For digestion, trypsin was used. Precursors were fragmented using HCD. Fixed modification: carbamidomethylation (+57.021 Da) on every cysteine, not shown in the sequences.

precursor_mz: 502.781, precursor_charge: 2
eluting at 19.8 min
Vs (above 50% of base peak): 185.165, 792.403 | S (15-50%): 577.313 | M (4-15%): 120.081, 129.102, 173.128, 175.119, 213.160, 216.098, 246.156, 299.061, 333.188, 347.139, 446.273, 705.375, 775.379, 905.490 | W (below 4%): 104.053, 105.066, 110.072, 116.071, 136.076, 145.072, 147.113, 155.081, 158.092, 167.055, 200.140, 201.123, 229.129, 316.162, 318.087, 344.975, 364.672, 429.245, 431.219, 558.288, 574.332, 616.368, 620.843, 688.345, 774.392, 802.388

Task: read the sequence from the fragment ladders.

Precursor record: m/z 502.781 | charge 2+ | neutral mass 1003.547 Da.

In the y series, reading runs from the C-terminus and begins at water plus a proton (19.018):
y1 175.119: +156.101 = R
y2 246.156: +71.037 = A
y3 333.188: +87.032 = S
y4 446.273: +113.085 = L/I
y5 577.313: +131.040 = M
y6 705.375: +128.062 = Q
y7 792.403: +87.028 = S
y8 905.490: +113.087 = L/I
Subtracting the last y ion from MH+: 99.06 = V

Peptide match VISQMLSAR; calc. mass 1003.548 Da. These steps cannot tell L from I.

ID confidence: 99%
Peak labels:
104.05,Imm-M
158.09,y1-NH3
173.13,int. IS-CO
175.12,y1
185.17,a2
201.12,int. IS
213.16,b2
216.10,int. SQ
229.13,y2-NH3
246.16,y2
316.16,y3-NH3
333.19,y3
347.14,int. SQM
429.25,y4-NH3
446.27,y4
577.31,y5
688.35,y6-NH3
705.38,y6
774.39,y7-H2O
775.38,y7-NH3
792.40,y7
905.49,y8